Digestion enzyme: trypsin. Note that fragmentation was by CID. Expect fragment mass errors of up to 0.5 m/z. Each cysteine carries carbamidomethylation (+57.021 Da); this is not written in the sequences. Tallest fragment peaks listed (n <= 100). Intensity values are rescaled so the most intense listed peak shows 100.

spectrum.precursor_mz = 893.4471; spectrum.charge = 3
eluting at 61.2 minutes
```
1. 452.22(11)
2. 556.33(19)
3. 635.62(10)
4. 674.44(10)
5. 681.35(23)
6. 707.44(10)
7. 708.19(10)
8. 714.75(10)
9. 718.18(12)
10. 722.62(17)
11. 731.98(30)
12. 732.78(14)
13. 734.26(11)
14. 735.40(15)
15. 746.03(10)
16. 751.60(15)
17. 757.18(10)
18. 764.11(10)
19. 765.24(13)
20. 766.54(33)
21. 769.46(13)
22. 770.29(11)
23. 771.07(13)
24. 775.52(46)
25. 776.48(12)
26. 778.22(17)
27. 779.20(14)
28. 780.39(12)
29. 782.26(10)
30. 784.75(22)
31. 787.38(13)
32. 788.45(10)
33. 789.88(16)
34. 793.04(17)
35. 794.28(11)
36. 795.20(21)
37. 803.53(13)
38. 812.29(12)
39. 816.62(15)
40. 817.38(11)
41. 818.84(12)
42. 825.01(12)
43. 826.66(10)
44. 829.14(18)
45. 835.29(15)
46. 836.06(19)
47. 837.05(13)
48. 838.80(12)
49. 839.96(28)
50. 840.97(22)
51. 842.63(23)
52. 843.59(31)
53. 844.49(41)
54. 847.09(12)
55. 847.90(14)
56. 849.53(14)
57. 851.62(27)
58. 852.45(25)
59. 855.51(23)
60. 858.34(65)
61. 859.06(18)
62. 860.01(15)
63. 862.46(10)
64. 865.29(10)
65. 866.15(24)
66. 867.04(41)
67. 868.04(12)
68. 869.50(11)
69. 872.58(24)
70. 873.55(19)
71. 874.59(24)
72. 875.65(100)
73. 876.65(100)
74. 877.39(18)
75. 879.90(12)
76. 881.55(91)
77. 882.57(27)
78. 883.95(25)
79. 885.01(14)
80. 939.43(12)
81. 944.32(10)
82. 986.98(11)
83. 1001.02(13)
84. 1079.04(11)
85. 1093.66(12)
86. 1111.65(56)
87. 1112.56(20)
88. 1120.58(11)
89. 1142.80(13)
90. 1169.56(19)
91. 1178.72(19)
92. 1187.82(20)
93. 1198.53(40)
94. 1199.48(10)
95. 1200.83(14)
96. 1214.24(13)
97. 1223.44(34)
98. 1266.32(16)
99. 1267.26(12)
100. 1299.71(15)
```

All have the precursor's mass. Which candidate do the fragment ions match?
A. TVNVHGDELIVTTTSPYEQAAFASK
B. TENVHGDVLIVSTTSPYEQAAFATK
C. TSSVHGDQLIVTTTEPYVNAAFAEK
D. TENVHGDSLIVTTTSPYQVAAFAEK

Chosen: A (TVNVHGDELIVTTTSPYEQAAFASK). The number of matched b and y ions is 14 for A, 7 for B, 5 for C and 6 for D.

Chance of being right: 99%
Peaks accounted for: 452.22 y(4), 722.62 y(7), 731.98 b(14)-H2O(2+), 751.60 y(14)(2+), 775.52 b(15)-H2O(2+), 784.75 b(15)(2+), 851.62 y(8), 1111.65 y(10), 1112.56 y(10) M+1, 1187.82 b(22)(2+), 1198.53 y(11), 1199.48 y(11) M+1, 1223.44 b(23)(2+), 1299.71 y(12)